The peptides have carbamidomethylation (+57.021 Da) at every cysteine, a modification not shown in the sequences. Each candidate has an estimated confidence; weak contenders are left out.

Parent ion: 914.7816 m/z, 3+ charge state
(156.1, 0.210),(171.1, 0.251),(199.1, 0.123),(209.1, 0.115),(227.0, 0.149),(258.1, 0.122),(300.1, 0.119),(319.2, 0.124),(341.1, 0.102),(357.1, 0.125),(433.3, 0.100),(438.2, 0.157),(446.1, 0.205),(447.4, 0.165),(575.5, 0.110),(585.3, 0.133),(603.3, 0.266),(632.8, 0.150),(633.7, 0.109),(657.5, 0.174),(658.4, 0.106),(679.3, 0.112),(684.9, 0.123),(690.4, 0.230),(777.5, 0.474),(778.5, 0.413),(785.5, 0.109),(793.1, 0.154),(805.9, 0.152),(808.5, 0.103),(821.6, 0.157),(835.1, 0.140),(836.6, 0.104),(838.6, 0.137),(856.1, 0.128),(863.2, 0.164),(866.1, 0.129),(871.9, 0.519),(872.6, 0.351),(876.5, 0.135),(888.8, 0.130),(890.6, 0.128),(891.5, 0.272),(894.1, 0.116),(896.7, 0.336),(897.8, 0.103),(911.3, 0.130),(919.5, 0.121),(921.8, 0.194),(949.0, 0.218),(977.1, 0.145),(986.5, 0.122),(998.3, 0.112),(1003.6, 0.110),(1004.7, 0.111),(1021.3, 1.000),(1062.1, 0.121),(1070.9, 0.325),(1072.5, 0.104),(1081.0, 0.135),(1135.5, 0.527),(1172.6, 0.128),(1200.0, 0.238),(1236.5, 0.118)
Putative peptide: VASSEEVAQVGTISANGDKEIGEMIAH
Probability: 99%
PTMs: none
Error: +1.9 ppm
Matched intensity: 36%
Bond coverage: 12 of 26
Precursor neutral mass: 2741.323 Da
Peptide ends: one end was not made by the enzyme
Order not fixed by the main ion series: V1-A2, A8-Q9, G11-T12, I13-G22, E23-I25
Peak assignments:
* 156.1 = y1
* 227.0 = y2
* 793.1 = y15++
* 871.9 = y17++
* 921.8 = y18++
* 1021.3 = y20++
* 1070.9 = y21++
* 1135.5 = y22++
* 1200.0 = y23++
* 171.1 = b2
* 258.1 = b3
* 603.3 = b6
* 1072.5 = b22++
* 209.1 = y2-H2O
* 585.3 = b6-H2O

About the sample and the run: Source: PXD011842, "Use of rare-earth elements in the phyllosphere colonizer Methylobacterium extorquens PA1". The sample originates from Methylorubrum extorquens PA1. Experimental condition: strain: PA1; material: bacterial cells. Digestion of the proteins employed trypsin. Fragment spectra were generated by HCD and measured on Orbitrap Fusion. Low-resolution MS/MS; allow 0.5 m/z on fragment masses.